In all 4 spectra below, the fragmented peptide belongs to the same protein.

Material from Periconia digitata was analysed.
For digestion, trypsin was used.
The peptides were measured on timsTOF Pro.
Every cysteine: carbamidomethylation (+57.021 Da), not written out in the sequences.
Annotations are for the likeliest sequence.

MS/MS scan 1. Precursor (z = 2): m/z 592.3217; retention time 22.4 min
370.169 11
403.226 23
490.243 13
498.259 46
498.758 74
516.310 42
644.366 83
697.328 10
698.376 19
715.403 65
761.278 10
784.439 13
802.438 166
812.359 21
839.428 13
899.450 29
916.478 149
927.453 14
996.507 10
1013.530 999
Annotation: 403.23 -> y3, 516.31 -> y4, 644.37 -> y5, 715.40 -> y6, 802.44 -> y7, 916.48 -> y8, 1013.53 -> y9, 698.38 -> y6-NH3, 899.45 -> y8-NH3, 996.51 -> y9-NH3, 498.26 -> y9-H2O++, 498.76 -> y9-NH3++, 370.17 -> internal PNSA
Candidate peptides:
#1 GIPNSAQLIDR	very high

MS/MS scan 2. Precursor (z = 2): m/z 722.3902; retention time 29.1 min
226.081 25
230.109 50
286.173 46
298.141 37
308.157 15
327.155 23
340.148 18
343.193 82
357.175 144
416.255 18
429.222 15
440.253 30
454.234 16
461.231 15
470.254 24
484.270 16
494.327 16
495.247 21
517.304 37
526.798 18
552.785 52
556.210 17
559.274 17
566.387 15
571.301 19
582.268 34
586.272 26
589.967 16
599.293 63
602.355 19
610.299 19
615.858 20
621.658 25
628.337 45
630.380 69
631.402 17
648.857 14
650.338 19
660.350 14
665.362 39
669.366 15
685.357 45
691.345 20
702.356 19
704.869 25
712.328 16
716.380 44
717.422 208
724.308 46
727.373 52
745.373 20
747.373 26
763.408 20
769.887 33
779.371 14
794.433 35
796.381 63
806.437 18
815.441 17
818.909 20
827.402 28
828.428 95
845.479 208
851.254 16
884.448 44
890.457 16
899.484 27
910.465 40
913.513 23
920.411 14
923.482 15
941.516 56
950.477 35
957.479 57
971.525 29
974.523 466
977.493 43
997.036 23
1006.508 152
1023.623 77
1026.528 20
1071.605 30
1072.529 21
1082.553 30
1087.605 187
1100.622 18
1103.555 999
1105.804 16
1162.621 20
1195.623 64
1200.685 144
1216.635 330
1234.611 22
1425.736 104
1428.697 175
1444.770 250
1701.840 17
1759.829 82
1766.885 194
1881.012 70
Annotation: 416.26 -> y3, 517.30 -> y4, 630.38 -> y5, 717.42 -> y6, 845.48 -> y7, 974.52 -> y8, 1087.61 -> y9, 1200.69 -> y10, 665.36 -> y11++, 357.18 -> b3, 470.25 -> b4, 599.29 -> b5, 957.48 -> y8-NH3, 226.08 -> b2-H2O, 340.15 -> b3-NH3, 582.27 -> b5-NH3, 796.38 -> b7-H2O, 571.30 -> a5, 343.19 -> internal TLQ, 484.27 -> internal LLEQ
Candidate peptides:
#1 NELLEQSITLQR	very high
Likely interfering peptide: TALLLDNTQLGPNSVHVSSAK (3+, m/z 722.38): 286.17 -> b3, 628.34 -> y6, 1082.55 -> y11, 1766.89 -> y17

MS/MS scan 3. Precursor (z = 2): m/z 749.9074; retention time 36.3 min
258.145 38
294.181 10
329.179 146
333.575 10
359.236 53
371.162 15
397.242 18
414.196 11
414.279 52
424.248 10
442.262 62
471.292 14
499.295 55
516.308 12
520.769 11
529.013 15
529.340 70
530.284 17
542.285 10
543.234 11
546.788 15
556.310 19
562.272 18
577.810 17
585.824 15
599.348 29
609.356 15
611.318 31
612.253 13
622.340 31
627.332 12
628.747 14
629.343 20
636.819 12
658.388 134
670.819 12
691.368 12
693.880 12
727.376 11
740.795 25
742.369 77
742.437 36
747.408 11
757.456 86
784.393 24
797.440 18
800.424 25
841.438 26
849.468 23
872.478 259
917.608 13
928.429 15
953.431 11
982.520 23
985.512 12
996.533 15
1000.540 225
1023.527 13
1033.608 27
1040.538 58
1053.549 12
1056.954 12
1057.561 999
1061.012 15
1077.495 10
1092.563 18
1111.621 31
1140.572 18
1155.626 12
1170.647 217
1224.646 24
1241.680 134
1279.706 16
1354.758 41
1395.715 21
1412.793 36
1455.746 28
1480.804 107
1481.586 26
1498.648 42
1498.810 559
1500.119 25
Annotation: 359.24 -> y3, 529.34 -> y5, 658.39 -> y6, 757.46 -> y7, 872.48 -> y8, 1000.54 -> y9, 1057.56 -> y10, 1170.65 -> y11, 585.82 -> y11++, 1241.68 -> y12, 1354.76 -> y13, 258.15 -> b3, 329.18 -> b4, 442.26 -> b5, 499.30 -> b6, 742.37 -> b8, 841.44 -> b9, 1140.57 -> b12, 982.52 -> y9-H2O, 1040.54 -> y10-NH3, 520.77 -> y10-NH3++, 1224.65 -> y12-NH3, 424.25 -> b5-H2O, 1023.53 -> b11-H2O, 471.29 -> a6, 1498.81 -> parent, 414.20 -> internal IGQD
Candidate peptides:
#1 SGLAIGQDVEAVLAR	very high

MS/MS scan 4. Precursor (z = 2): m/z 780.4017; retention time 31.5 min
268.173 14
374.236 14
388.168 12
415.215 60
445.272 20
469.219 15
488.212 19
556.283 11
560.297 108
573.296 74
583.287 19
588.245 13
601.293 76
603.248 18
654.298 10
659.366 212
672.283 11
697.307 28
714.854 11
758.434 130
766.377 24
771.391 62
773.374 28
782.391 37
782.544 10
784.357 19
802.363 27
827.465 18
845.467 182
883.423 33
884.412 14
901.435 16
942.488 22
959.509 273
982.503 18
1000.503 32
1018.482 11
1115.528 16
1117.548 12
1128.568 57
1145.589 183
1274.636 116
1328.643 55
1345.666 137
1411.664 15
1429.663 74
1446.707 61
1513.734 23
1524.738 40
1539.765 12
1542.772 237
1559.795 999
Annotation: 374.24 -> y3, 445.27 -> y4, 560.30 -> y5, 659.37 -> y6, 758.43 -> y7, 845.47 -> y8, 959.51 -> y9, 1145.59 -> y10, 573.30 -> y10++, 1274.64 -> y11, 1345.67 -> y12, 1446.71 -> y13, 415.22 -> b4, 601.29 -> b5, 802.36 -> b7, 901.44 -> b8, 1000.50 -> b9, 1115.53 -> b10, 942.49 -> y9-NH3, 1128.57 -> y10-NH3, 1328.64 -> y12-NH3, 714.85 -> y13-H2O++, 583.29 -> b5-H2O, 784.36 -> b7-H2O, 883.42 -> b8-H2O, 884.41 -> b8-NH3, 771.39 -> parent-H2O++, 1559.80 -> parent, 488.21 -> internal TAEW
Candidate peptides:
#1 LTAEWNSVVDANLK	very high

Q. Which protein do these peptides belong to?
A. MICOS complex subunit MIC60 (PDIGIT_LOCUS9221, A0A9W4UI49).

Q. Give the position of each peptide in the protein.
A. NELLEQSITLQR (44-55), LTAEWNSVVDANLK (89-102), GIPNSAQLIDR (158-168), SGLAIGQDVEAVLAR (205-219).

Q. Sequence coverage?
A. 52/279 residues (19%).